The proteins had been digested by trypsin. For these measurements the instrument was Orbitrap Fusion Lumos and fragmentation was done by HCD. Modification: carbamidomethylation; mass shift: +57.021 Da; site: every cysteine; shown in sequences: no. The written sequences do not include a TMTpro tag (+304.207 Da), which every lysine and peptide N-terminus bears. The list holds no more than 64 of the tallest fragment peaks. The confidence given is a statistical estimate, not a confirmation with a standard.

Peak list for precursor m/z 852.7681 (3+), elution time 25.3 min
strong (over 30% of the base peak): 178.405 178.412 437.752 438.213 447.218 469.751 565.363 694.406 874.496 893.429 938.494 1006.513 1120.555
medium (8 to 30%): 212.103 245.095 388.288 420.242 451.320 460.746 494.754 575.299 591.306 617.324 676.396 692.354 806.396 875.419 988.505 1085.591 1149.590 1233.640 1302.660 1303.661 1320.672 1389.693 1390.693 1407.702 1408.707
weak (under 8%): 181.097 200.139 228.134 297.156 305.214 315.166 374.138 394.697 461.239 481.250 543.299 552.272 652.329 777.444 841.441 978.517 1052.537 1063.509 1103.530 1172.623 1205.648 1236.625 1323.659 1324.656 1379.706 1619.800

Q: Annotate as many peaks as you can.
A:
mz,ion
451.320,y1+ +K
565.363,y2+ +N
694.406,y3+ +E
841.441,y4+ +M[Oxidation]
938.494,y5+ +P
469.751,y5++
1052.537,y6+ +N
1149.590,y7+ +P
575.299,y7++
1236.625,y8+ +S
1323.659,y9+ +S
420.242,b1+ +N[Deamidated]
591.306,b3+ +GN
692.354,b4+ +T
806.396,b5+ +N
893.429,b6+ +S
1006.513,b7+ +L
1120.555,b8+ +N
1233.640,b9+ +L
1320.672,b10+ +S
1407.702,b11+ +S
676.396,y3-H2O+
777.444,y4-CH4SO+
874.496,y5-CH4SO+
437.752,y5-CH4SO++
460.746,y5-H2O++
461.239,y5-NH3++
1085.591,y7-CH4SO+
543.299,y7-CH4SO++
1172.623,y8-CH4SO+
875.419,b6-H2O+
988.505,b7-H2O+
1103.530,b8-NH3+
1302.660,b10-H2O+
1389.693,b11-H2O+
978.517,a7+
1205.648,a9+
1379.706,a11+
200.139,int(LN-CO)
212.103,int(PN)
228.134,int(LN)
245.095,int(PM[Oxidation])
297.156,int(NSL-H2O)
315.166,int(NSL)
374.138,int(PM[Oxidation]E)
305.214,whole tag
1303.661,b10-H2O+ isotope
1324.656,y9+ isotope
1390.693,b11-H2O+ isotope
1408.707,b11+ isotope

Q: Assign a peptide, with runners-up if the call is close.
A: N[Deamidated]GNTNSLNLSSPNPM[Oxidation]ENK (prob. 0.98)

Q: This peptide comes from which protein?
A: Trinucleotide repeat-containing gene 6B protein (TNRC6B, Q9UPQ9), residues 375 to 392.

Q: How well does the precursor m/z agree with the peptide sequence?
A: The calculated value is m/z 852.7667, and the resulting error is +1.6 ppm.

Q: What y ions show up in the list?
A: y1, y2, y3, y4, y5, y6, y7, y8 and y9.